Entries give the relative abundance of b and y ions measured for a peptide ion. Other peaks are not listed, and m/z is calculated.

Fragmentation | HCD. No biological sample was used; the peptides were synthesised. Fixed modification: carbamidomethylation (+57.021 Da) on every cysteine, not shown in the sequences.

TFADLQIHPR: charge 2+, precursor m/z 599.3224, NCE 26
BEGIN PEAKS
175.119 -- 15 = y1
249.123 -- 86 = b2
272.172 -- 98 = y2
320.160 -- 19 = b3
325.690 -- 1 = y5^2
382.232 -- 8 = y6^2
409.231 -- 64 = y3
435.187 -- 26 = b4
439.746 -- 10 = y7^2
475.264 -- 51 = y8^2
522.315 -- 37 = y4
548.271 -- 11 = b5
548.799 -- 23 = y9^2
650.373 -- 52 = y5
676.330 -- 12 = b6
763.457 -- 33 = y6
789.414 -- 12 = b7
878.484 -- 43 = y7
926.473 -- 22 = b8
949.521 -- 100 = y8
1023.526 -- 2 = b9
1096.590 -- 2 = y9
END PEAKS

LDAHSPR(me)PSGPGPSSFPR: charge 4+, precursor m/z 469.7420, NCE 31
BEGIN PEAKS
175.119 -- 8 = y1
229.118 -- 7 = b2
272.172 -- 28 = y2
345.682 -- 11 = y6^2
396.212 -- 3 = b7^2
419.240 -- 18 = y3
437.214 -- 10 = b4
444.738 -- 3 = b8^2
506.272 -- 41 = y4
516.765 -- 45 = b10^2
524.246 -- 8 = b5
565.291 -- 1 = b11^2
593.304 -- 36 = y5
593.802 -- 100 = b12^2
676.857 -- 6 = y13^2
685.844 -- 2 = b14^2
690.357 -- 5 = y6
720.373 -- 5 = y14^2
729.360 -- 8 = b15^2
747.378 -- 5 = y7
1032.522 -- 1 = b10
END PEAKS

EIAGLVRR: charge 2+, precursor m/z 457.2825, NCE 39
BEGIN PEAKS
175.119 -- 100 = y1
243.134 -- 25 = b2
272.190 -- 2 = y4^2
300.701 -- 11 = y5^2
331.220 -- 4 = y2
336.219 -- 33 = y6^2
371.193 -- 5 = b4
392.761 -- 36 = y7^2
430.288 -- 8 = y3
543.373 -- 2 = y4
600.394 -- 21 = y5
671.431 -- 48 = y6
739.446 -- 13 = b7
END PEAKS

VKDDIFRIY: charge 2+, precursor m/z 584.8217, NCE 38
BEGIN PEAKS
182.081 -- 6 = y1
228.171 -- 4 = b2
295.165 -- 2 = y2
343.198 -- 3 = b3
437.743 -- 1 = b7^2
451.266 -- 5 = y3
458.225 -- 2 = b4
535.287 -- 14 = y8^2
598.335 -- 18 = y4
711.419 -- 35 = y5
826.446 -- 35 = y6
874.478 -- 1 = b7
941.473 -- 100 = y7
1069.568 -- 8 = y8
END PEAKS

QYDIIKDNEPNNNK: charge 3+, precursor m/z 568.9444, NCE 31
BEGIN PEAKS
147.113 -- 16 = y1
261.156 -- 8 = y2
292.129 -- 4 = b2
293.651 -- 27 = y5^2
358.172 -- 6 = y6^2
375.199 -- 6 = y3
407.156 -- 3 = b3
489.242 -- 10 = y4
520.240 -- 3 = b4
536.755 -- 33 = y9^2
586.294 -- 100 = y5
593.297 -- 40 = y10^2
633.324 -- 1 = b5
649.839 -- 12 = y11^2
707.352 -- 34 = y12^2
715.337 -- 5 = y6
779.860 -- 2 = b13^2
788.884 -- 7 = y13^2
829.380 -- 9 = y7
944.407 -- 19 = y8
1072.502 -- 8 = y9
1185.586 -- 3 = y10
END PEAKS

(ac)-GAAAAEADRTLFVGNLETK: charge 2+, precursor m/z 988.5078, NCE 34
BEGIN PEAKS
147.113 -- 41 = y1
171.076 -- 33 = b2
242.114 -- 90 = b3
248.160 -- 100 = y2
313.151 -- 87 = b4
377.203 -- 25 = y3
384.188 -- 32 = b5
490.287 -- 20 = y4
513.230 -- 10 = b6
535.267 -- 11 = b11^2
604.330 -- 6 = y5
608.801 -- 6 = b12^2
639.364 -- 18 = y11^2
661.352 -- 47 = y6
732.396 -- 7 = y13^2
760.420 -- 14 = y7
800.410 -- 9 = b16^2
855.396 -- 14 = b9
867.955 -- 9 = y16^2
903.473 -- 7 = y17^2
907.488 -- 13 = y8
956.443 -- 39 = b10
1069.527 -- 39 = b11
1216.596 -- 58 = b12
1315.664 -- 39 = b13
1372.686 -- 24 = b14
1486.729 -- 28 = b15
1599.812 -- 14 = b16
1728.855 -- 25 = b17
END PEAKS

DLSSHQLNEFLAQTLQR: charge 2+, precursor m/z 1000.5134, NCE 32
BEGIN PEAKS
175.119 -- 29 = y1
229.118 -- 16 = b2
303.178 -- 16 = y2
316.150 -- 6 = b3
416.262 -- 18 = y3
517.309 -- 29 = y4
540.241 -- 49 = b5
645.368 -- 31 = y5
668.300 -- 86 = b6
716.405 -- 61 = y6
781.384 -- 37 = b7
799.426 -- 49 = y13^2
829.489 -- 35 = y7
842.942 -- 12 = y14^2
886.458 -- 14 = y15^2
895.427 -- 16 = b8
943.000 -- 16 = y16^2
976.557 -- 49 = y8
1024.469 -- 22 = b9
1105.600 -- 33 = y9
1171.538 -- 16 = b10
1219.643 -- 90 = y10
1284.622 -- 14 = b11
1332.727 -- 100 = y11
1355.659 -- 8 = b12
1460.786 -- 67 = y12
1483.718 -- 4 = b13
1597.844 -- 8 = y13
1684.877 -- 4 = y14
END PEAKS

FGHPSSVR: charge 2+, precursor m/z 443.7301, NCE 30
BEGIN PEAKS
175.119 -- 5 = y1
273.156 -- 4 = y5^2
341.685 -- 21 = y6^2
342.156 -- 25 = b3
370.196 -- 6 = y7^2
448.251 -- 5 = y4
545.304 -- 100 = y5
682.363 -- 2 = y6
739.385 -- 2 = y7
END PEAKS

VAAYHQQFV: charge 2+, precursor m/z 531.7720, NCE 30
BEGIN PEAKS
171.113 -- 100 = b2
242.150 -- 16 = b3
335.669 -- 18 = b6^2
482.238 -- 4 = y8^2
521.272 -- 8 = y4
542.272 -- 27 = b5
658.331 -- 18 = y5
670.331 -- 59 = b6
821.394 -- 11 = y6
892.431 -- 60 = y7
963.468 -- 39 = y8
END PEAKS

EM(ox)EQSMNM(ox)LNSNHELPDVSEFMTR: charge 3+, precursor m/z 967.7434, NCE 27
BEGIN PEAKS
175.119 -- 11 = y1
277.085 -- 31 = b2
406.128 -- 13 = b3
541.253 -- 18 = y9^2
730.846 -- 11 = y12^2
770.350 -- 15 = y6
831.383 -- 12 = y14^2
869.419 -- 30 = y7
888.404 -- 36 = y15^2
944.947 -- 17 = y16^2
1018.464 -- 30 = y17^2
1075.486 -- 69 = y18^2
1081.498 -- 100 = y9
1141.006 -- 37 = y19^2
1184.522 -- 81 = y20^2
1248.551 -- 17 = y21^2
1313.073 -- 44 = y22^2
1323.625 -- 10 = y11
END PEAKS

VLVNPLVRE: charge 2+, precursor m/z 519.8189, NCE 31
BEGIN PEAKS
148.060 -- 3 = y1
213.160 -- 99 = b2
304.162 -- 8 = y2
307.187 -- 23 = y5^2
312.228 -- 14 = b3
364.208 -- 7 = y6^2
403.230 -- 6 = y3
413.743 -- 5 = y7^2
426.271 -- 6 = b4
470.285 -- 3 = y8^2
516.314 -- 6 = y4
523.324 -- 1 = b5
613.367 -- 100 = y5
727.410 -- 76 = y6
826.478 -- 76 = y7
939.562 -- 7 = y8
END PEAKS

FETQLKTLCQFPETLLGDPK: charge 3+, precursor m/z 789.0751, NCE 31
BEGIN PEAKS
147.113 -- 5 = y1
244.166 -- 96 = y2
277.118 -- 39 = b2
359.193 -- 2 = y3
378.166 -- 8 = b3
416.214 -- 13 = y4
481.271 -- 1 = b8^2
485.266 -- 17 = y9^2
506.225 -- 6 = b4
529.298 -- 14 = y5
558.800 -- 3 = y10^2
561.287 -- 4 = b9^2
619.309 -- 10 = b5
625.316 -- 3 = b10^2
642.382 -- 7 = y6
698.850 -- 4 = b11^2
702.845 -- 1 = y12^2
743.430 -- 14 = y7
747.404 -- 3 = b6
848.451 -- 6 = b7
872.472 -- 11 = y8
873.958 -- 5 = y15^2
930.500 -- 3 = y16^2
961.535 -- 6 = b8
969.525 -- 100 = y9
975.506 -- 2 = b16^2
1045.054 -- 5 = y18^2
1110.056 -- 2 = b19^2
1116.594 -- 12 = y10
1121.566 -- 7 = b9
1244.652 -- 3 = y11
1249.625 -- 8 = b10
1396.693 -- 4 = b11
1404.683 -- 2 = y12
1618.815 -- 2 = y14
END PEAKS

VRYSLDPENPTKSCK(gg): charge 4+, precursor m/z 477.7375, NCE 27
BEGIN PEAKS
131.081 -- 1 = y1^2
253.640 -- 2 = b4^2
256.177 -- 6 = b2
261.156 -- 10 = y1
278.809 -- 2 = y6^3
310.182 -- 2 = b5^2
316.824 -- 1 = y7^3
367.695 -- 16 = b6^2
392.189 -- 14 = y9^3
416.222 -- 5 = b7^2
417.711 -- 48 = y6^2
419.240 -- 2 = b3
421.186 -- 3 = y2
430.531 -- 2 = y10^3
474.732 -- 13 = y7^2
480.743 -- 3 = b8^2
506.272 -- 29 = b4
508.218 -- 6 = y3
537.764 -- 1 = b9^2
539.253 -- 2 = y8^2
587.780 -- 34 = y9^2
619.356 -- 25 = b5
636.313 -- 8 = y4
645.293 -- 3 = y10^2
734.383 -- 100 = b6
737.361 -- 9 = y5
831.436 -- 4 = b7
834.414 -- 19 = y6
948.457 -- 7 = y7
960.479 -- 10 = b8
1074.521 -- 2 = b9
1077.499 -- 1 = y8
END PEAKS

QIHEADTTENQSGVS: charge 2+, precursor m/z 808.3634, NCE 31
BEGIN PEAKS
106.050 -- 6 = y1
205.118 -- 45 = y2
242.150 -- 17 = b2
349.172 -- 31 = y4
379.209 -- 46 = b3
477.230 -- 10 = y5
508.251 -- 34 = b4
513.230 -- 27 = b9^2
570.252 -- 91 = b10^2
579.289 -- 62 = b5
591.273 -- 10 = y6
634.281 -- 78 = b11^2
677.797 -- 33 = b12^2
694.315 -- 44 = b6
706.308 -- 32 = b13^2
795.363 -- 48 = b7
896.411 -- 47 = b8
1025.453 -- 100 = b9
1139.496 -- 68 = b10
1267.555 -- 46 = b11
1411.608 -- 28 = b13
END PEAKS